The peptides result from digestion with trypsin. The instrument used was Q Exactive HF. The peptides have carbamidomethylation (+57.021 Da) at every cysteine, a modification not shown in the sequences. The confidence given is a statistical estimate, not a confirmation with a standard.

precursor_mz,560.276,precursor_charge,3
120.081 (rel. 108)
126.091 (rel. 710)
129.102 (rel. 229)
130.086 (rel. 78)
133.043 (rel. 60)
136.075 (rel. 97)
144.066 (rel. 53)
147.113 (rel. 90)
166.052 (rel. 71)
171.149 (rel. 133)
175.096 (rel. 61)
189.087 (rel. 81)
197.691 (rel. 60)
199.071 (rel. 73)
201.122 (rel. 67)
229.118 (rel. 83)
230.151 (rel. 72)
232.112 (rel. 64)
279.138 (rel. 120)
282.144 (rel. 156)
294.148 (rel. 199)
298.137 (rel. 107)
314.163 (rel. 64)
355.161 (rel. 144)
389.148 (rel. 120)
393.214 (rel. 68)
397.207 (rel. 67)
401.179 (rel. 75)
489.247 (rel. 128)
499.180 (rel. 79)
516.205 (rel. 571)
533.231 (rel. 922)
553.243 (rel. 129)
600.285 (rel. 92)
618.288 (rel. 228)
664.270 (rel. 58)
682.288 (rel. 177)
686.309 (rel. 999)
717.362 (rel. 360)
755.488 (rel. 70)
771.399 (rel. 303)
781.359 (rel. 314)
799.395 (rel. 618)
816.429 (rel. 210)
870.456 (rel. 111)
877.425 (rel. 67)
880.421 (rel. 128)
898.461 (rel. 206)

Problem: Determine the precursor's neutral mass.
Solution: 1677.806 Da, from (m/z − 1.00728) × 3.

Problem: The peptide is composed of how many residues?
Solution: Residues: 13.

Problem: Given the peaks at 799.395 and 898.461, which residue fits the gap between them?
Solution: The spacing of 99.066 matches valine (V), whose residue mass is 99.068.

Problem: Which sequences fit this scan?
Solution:
#1 REDDK(ac)LVVECVM(ox)K (99%)

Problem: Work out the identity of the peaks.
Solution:
y1	147.113
y2	294.148
y3	393.214
y4	553.243
y5	682.288
y6	781.359
y7	880.421
b3	401.179
b4	516.205
b5	686.309
b6	799.395
b7	898.461
y1-H2O	129.102
y1-NH3	130.086
y2-CH4SO	230.151
y4-CH4SO	489.247
y5-CH4SO	618.288
y5-H2O	664.270
y6-CH4SO	717.362
y7-CH4SO	816.429
b4-NH3	499.180
a6	771.399
int VE-CO	201.122
int VE	229.118
int VEC	389.148
Imm-K(ac)-NH3	126.091
Imm-C(cam)	133.043

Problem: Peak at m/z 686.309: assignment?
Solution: The m/z 686.309 peak is b5, meaning the first 5 residues (REDDK), charge 1+.

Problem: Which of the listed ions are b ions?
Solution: b3, b4, b5, b6 and b7.

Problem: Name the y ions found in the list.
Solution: y1, y2, y3, y4, y5, y6 and y7.

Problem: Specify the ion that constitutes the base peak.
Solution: It is b5 at m/z 686.309: the first 5 residues (REDDK), charge 1+.